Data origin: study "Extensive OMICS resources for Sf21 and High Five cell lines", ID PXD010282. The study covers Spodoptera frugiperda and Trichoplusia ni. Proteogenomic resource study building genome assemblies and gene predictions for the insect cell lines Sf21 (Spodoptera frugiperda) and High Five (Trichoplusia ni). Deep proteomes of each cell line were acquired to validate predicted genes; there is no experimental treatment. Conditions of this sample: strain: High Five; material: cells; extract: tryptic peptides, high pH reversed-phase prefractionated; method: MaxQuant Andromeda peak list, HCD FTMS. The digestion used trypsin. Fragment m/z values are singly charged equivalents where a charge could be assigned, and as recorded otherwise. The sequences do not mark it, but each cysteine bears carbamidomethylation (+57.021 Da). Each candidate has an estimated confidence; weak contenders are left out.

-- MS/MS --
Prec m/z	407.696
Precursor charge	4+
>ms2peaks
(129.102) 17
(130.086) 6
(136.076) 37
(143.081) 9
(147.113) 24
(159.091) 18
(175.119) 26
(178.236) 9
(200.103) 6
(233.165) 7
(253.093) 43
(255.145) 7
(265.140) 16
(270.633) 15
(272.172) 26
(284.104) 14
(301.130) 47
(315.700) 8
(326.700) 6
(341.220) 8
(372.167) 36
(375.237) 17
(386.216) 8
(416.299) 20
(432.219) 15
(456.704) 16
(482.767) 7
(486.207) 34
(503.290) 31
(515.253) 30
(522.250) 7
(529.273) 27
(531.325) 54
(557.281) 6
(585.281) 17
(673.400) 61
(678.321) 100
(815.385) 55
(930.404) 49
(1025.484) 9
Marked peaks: y1 (175.119), y2 (272.172), y3 (386.216), y4 (515.253), y5 (678.321), y6 (815.385), y7 (930.404), y8++ (522.250), b2 (301.130), b3 (372.167), b4 (486.207), b5 (585.281), y2-NH3 (255.145), y7-H2O++ (456.704), y8-H2O (1025.484), a5 (557.281), int(DH) (253.093), Imm-Y (136.076)
Possible peptides: {"YHANVIDHYENPR": "near certain, 99%"}
Calculated monoisotopic mass: 1626.7539 Da
Explained intensity: 58%
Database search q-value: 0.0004
Precursor neutral mass: 1626.755 Da
Order taken from the database: Y1-H2